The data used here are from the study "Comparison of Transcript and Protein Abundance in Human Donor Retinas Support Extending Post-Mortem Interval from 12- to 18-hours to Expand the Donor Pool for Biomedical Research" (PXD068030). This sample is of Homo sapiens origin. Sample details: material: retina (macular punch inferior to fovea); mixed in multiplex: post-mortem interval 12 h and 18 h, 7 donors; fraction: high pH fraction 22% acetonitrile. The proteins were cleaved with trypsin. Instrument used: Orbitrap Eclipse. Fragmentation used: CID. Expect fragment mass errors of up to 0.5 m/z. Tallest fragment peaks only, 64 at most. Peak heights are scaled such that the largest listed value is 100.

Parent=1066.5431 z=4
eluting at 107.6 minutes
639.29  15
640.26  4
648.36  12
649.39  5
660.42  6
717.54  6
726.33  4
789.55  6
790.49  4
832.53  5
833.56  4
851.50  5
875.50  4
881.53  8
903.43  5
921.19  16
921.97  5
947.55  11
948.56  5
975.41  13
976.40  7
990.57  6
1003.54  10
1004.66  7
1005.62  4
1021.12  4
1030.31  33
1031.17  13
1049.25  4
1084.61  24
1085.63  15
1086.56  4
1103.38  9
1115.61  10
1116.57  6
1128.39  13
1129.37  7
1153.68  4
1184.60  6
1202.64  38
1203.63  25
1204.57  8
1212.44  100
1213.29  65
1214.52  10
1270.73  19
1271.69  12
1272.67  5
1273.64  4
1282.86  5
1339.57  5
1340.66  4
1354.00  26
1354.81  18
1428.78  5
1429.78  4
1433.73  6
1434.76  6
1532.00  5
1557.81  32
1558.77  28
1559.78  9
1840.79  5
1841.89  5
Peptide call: [TMTpro]-VWLEDPASPEEPGEPAPVPPGFGAVYGEPDLVLEVSGR [90%]
Chemical formula: C189[13C]7H293N43[15N]2O61
Theoretical neutral mass: 4262.1384 Da
Backbone bonds with an ion: 13 of 37
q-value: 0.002
Source protein: Kelch repeat and BTB domain-containing protein 11 (KBTBD11, O94819)
Residues: 112-149
Species: Homo sapiens
Observed mass: 4262.143 Da
Residues the ladder does not order: V1-E4, P6-A7, P9-E10, P12-E14, P15-A16, P17-V18, P19-V25, G27-E28, P29-V32, L33-R38
Assigned peaks:
y6 660.42
y13^2 717.54
b4 832.53
b14^2 921.19
b5 947.55
b5 isotope 948.56
y20-18^2 1021.12
y20^2 1030.31
y10 1084.61
y10 isotope 1085.63
b7 1115.61
b7 isotope 1116.57
y22^2 1128.39
b8-18 1184.60
b8 1202.64
b8 isotope 1203.63
y24^2 1212.44
y12 1270.73
y12 isotope 1271.69
y27^2 1354.00
b10 1428.78
b10 isotope 1429.78
y13 1433.73
y13 isotope 1434.76
b11 1557.81
b11 isotope 1558.77
b14 1840.79
b14 isotope 1841.89